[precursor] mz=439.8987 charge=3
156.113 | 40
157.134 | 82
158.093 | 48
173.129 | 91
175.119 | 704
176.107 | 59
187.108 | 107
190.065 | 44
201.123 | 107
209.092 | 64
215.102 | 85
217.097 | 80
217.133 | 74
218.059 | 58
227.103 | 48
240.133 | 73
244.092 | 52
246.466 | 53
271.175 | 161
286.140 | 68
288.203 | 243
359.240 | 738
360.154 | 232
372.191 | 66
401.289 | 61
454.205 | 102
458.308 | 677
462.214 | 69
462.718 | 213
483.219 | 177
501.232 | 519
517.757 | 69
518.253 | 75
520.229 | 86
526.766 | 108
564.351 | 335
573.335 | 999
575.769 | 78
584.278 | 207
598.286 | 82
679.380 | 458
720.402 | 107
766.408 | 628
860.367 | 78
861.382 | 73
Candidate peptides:
1. KENEPFDVALR [0.99]
Precursor error: +1.4 ppm; Intensity explained: 62%; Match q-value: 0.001; Protein match: Small ribosomal subunit protein bS21 (rpsU, Q9I5V8); Precursor neutral mass: 1316.674 Da
Ion assignments:
156.113 | 40 [unknown]
157.134 | 82 [unknown]
158.093 | 48 [y1-NH3]
173.129 | 91 [unknown]
175.119 | 704 [y1]
176.107 | 59 [unknown]
187.108 | 107 [internal DV-CO]
190.065 | 44 [unknown]
201.123 | 107 [unknown]
209.092 | 64 [internal EP-H2O]
215.102 | 85 [internal DV]
217.097 | 80 [unknown]
217.133 | 74 [unknown]
218.059 | 58 [unknown]
227.103 | 48 [internal EP]
240.133 | 73 [b2-H2O]
244.092 | 52 [internal EN]
246.466 | 53 [unknown]
271.175 | 161 [y2-NH3]
286.140 | 68 [internal DVA]
288.203 | 243 [y2]
359.240 | 738 [y3]
360.154 | 232 [internal PFD]
372.191 | 66 [b3]
401.289 | 61 [unknown]
454.205 | 102 [unknown]
458.308 | 677 [y4]
462.214 | 69 [unknown]
462.718 | 213 [unknown]
483.219 | 177 [b4-H2O]
501.232 | 519 [b4]
517.757 | 69 [unknown]
518.253 | 75 [unknown]
520.229 | 86 [unknown]
526.766 | 108 [unknown]
564.351 | 335 [unknown]
573.335 | 999 [y5]
575.769 | 78 [unknown]
584.278 | 207 [unknown]
598.286 | 82 [b5]
679.380 | 458 [unknown]
720.402 | 107 [y6]
766.408 | 628 [unknown]
860.367 | 78 [b7]
861.382 | 73 [unknown]

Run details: The biological material was derived from Pseudomonas aeruginosa PAO1. Conditions of this sample: material: cells; medium: M9 minimal medium; time: 16 h (mid-log phase). Protease: trypsin. Mass spectrometer used: Q Exactive.